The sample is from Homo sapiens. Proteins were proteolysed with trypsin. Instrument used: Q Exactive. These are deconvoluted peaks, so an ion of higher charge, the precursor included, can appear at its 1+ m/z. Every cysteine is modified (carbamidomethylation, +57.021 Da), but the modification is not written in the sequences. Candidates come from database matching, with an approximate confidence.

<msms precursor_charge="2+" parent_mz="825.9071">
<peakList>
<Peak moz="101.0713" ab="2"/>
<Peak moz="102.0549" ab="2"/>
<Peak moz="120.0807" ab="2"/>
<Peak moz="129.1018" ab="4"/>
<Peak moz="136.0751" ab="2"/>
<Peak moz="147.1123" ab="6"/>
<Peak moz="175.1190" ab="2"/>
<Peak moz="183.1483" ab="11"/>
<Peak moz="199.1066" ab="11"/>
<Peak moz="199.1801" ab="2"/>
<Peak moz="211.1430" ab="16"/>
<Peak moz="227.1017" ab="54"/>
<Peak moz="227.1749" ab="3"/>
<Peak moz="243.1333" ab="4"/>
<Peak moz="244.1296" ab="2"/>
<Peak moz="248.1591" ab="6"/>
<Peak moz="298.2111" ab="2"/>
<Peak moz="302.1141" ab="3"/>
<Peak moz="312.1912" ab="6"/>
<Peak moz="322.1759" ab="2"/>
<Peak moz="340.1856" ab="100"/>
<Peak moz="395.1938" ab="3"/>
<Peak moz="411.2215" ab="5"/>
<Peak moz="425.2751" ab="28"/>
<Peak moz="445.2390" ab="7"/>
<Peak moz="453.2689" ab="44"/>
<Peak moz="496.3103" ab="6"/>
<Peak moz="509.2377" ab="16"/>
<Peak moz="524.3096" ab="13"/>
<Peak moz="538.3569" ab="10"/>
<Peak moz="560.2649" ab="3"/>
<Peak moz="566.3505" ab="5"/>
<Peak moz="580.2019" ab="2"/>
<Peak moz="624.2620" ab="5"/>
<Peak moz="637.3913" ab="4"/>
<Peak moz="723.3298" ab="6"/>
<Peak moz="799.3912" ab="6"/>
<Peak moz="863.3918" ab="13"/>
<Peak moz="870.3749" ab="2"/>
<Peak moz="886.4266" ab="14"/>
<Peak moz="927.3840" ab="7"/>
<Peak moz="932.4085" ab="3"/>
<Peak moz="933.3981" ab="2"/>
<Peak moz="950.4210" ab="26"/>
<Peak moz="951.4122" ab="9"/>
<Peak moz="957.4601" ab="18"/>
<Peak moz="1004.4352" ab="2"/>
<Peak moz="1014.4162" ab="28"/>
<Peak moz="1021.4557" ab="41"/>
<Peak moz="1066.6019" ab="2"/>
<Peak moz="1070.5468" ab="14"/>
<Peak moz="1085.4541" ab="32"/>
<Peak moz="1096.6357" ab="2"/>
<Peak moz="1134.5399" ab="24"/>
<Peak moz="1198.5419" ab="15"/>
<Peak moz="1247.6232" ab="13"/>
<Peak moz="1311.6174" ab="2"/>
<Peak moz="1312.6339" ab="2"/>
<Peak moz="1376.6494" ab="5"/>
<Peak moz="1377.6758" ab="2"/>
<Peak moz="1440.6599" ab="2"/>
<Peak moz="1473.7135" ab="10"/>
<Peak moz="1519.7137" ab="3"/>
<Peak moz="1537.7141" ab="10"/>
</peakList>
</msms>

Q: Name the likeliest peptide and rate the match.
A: {"IPELLASGM(+15.99)VDNM(+15.99)TK": "near certain"}

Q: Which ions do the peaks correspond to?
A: 340.19 (b3); 227.10 (internal PE); 453.27 (b4); 1021.46 (y10-CH4SO); 1085.45 (y10); 1014.42 (y9); 425.28 (a4); 950.42 (y9-CH4SO); 1134.54 (y11-CH4SO); 211.14 (b2); 509.24 (y4); 1198.54 (y11); 1247.62 (y12-CH4SO); 863.39 (y8-CH4SO); 199.11 (internal PE-CO); 183.15 (a2); 538.36 (a5); 1537.71 (y14); 1473.71 (y14-CH4SO); 445.24 (y4-CH4SO); 927.38 (y8); 248.16 (y2); 147.11 (y1); 723.33 (y6); 312.19 (a3); 566.35 (b5); 624.26 (y5); 129.10 (y1-H2O); 243.13 (internal EL); 637.39 (b6); 1519.71 (y14-H2O); 560.26 (y5-CH4SO); 395.19 (y3); 227.17 (internal LL); 322.18 (b3-H2O); 102.05 (immonium E); 199.18 (internal LL-CO); 1311.62 (y12); 870.37 (y7); 298.21 (internal LLA); 1440.66 (y13)

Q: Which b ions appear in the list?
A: b2, b3, b4, b5 and b6.